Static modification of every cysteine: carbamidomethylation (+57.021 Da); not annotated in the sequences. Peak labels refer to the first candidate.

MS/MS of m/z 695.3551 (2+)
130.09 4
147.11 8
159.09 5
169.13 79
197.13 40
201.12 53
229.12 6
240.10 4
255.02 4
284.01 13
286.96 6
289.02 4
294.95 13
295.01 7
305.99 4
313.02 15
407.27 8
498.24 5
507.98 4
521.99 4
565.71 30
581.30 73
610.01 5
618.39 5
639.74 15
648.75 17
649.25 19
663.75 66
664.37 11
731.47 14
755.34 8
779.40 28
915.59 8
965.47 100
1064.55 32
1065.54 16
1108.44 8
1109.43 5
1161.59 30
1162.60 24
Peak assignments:
147.11,y1
407.27,y3
664.37,y5
779.40,y6
965.47,y7
1064.55,y8
1161.59,y9
581.30,y9(2+)
229.12,b2
130.09,y1-NH3
201.12,a2
169.13,PV-CO internal
197.13,PV internal
498.24,PVWD internal
159.09,imm W
Interpretation: DIPVWDQEFLK
How sure: 99%
Alternative assignments: none in contention
Chemical formula: C66H96N14O19
Intensity explained: 60%
Bonds covered: 7 of 10
Protein: S-phase kinase-associated protein 1 (SKP1, P63208)
Precursor neutral mass: 1388.696 Da
Residues the ladder does not order: D1-I2, Q7-E8, F9-L10

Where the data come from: organism=Homo sapiens. Fragmentation: HCD.